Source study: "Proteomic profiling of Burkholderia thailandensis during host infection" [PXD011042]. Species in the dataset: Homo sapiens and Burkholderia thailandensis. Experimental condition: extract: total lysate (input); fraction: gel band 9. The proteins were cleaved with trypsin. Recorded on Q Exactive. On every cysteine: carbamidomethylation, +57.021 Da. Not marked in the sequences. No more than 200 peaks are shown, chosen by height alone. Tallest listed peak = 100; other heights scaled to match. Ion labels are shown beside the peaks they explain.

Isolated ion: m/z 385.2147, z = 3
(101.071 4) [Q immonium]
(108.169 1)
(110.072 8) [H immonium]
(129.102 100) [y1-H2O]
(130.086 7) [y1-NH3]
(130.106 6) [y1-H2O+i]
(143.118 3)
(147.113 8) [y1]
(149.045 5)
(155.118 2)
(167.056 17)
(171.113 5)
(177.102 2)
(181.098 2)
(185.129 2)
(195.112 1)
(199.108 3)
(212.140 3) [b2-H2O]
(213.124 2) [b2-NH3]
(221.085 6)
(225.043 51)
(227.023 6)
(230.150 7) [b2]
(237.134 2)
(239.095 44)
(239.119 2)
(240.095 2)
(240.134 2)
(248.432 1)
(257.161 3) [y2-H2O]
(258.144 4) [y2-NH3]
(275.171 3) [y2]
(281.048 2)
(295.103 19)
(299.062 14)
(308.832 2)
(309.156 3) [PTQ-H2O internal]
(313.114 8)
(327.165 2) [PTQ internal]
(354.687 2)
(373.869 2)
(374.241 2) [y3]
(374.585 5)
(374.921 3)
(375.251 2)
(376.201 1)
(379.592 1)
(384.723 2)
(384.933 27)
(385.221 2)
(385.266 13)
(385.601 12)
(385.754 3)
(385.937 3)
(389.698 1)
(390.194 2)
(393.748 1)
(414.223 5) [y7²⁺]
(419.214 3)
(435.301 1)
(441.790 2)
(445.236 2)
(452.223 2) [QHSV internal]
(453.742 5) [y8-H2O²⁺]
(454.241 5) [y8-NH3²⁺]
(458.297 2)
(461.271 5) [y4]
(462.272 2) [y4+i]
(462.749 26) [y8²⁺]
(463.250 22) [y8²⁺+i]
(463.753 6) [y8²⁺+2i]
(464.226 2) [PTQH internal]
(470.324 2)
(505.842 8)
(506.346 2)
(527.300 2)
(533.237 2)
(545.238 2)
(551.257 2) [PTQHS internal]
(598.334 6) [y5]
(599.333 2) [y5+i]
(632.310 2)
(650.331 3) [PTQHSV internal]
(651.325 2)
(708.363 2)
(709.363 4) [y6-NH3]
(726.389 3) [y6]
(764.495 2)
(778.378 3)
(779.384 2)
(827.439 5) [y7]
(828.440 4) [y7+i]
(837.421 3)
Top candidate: TKPTQHSVQK, secure
Modifications: none
Mass error: -2.5 ppm
Matched intensity: 45%
Bond coverage: 8 of 9
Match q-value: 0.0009
From protein: CTP synthase (pyrG, Q2SXC7)
Measured neutral mass: 1152.622 Da
Order taken from the database: T1-K2